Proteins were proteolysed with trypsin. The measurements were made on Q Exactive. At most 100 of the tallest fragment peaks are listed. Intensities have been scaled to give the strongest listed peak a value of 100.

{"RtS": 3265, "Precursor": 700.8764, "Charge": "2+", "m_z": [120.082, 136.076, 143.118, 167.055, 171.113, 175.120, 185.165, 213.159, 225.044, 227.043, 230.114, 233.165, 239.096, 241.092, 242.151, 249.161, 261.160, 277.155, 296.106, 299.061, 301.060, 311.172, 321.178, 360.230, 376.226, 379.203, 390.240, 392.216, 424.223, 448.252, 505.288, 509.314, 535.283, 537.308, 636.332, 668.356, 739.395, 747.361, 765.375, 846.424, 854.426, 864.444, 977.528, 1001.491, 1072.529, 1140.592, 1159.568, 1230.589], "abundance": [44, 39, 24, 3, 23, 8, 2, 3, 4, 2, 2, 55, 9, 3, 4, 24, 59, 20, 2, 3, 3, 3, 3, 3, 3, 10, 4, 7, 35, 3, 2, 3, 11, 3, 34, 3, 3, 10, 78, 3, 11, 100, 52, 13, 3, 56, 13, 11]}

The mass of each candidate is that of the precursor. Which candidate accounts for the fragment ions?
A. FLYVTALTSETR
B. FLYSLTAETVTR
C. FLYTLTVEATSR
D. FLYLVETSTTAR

Answer: D

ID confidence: 99%
Explained peaks: {"imm F": 120.08, "imm Y": 136.08, "y1": 175.12, "internal-LV-CO": 185.17, "internal-LV": 213.16, "a2": 233.17, "internal-LY-CO": 249.16, "b2": 261.16, "internal-LY": 277.16, "internal-YLV": 376.23, "internal-LYL": 390.24, "b3": 424.22, "y4": 448.25, "a4": 509.31, "y5": 535.28, "b4": 537.31, "y6": 636.33, "y7-H2O": 747.36, "y7": 765.38, "y8": 864.44, "y9": 977.53, "y10": 1140.59}